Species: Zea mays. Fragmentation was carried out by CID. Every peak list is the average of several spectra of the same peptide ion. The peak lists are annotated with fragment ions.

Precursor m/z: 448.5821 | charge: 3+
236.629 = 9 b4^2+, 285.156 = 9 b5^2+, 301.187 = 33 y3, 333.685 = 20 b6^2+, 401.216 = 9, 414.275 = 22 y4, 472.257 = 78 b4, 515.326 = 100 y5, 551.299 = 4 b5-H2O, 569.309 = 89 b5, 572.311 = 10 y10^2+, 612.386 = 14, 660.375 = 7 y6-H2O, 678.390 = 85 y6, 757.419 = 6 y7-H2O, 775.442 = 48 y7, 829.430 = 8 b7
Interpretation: SLRDPPYTLGPK, probability 99%
Intensity explained: 96%; Bonds covered: 7 of 11